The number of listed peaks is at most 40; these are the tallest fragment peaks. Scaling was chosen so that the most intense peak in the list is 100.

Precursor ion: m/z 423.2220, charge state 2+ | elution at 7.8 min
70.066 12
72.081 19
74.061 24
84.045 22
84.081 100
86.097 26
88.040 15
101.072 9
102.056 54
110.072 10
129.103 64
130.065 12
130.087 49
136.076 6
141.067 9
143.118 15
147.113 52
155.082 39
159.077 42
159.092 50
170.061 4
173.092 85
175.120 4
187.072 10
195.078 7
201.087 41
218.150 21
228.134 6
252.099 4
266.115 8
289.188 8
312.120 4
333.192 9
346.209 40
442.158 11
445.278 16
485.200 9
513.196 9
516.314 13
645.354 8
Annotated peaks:
147.113 y1+
218.150 y2+
289.188 y3+
346.209 y4+
445.278 y5+
516.314 y6+
645.354 y7+
201.087 b2+
129.103 y1-H2O+
130.087 y1-NH3+
312.120 b3-H2O+
173.092 a2+
228.134 int AVG
72.081 imm V
84.045 imm E-H2O
84.081 imm K-NH3
102.056 imm E
Suggested sequence: AEEAVGAAK (prob. 99%)
Mods: none
Monoisotopic mass: 844.4290 Da
Precursor mass error: +0.5 ppm
Bonds covered: 7 of 8
Neutral mass: 844.429 Da

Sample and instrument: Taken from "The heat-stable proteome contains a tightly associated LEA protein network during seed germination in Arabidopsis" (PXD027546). The origin of the sample is Arabidopsis thaliana. Heat-stable protein fraction (95 °C, 10 min); filter-aided urea digestion with trypsin/Lys-C; C18 desalting; nanoLC on a PepMap C18 25 cm column with a 120 min gradient; Q Exactive HF, data-dependent top-10 positive-mode acquisition. Conditions of this sample: strain: Col-0; genotype: wild type; extract: heat-stable protein fraction. Cleavage enzyme: trypsin. Run on Q Exactive HF, fragmented with HCD.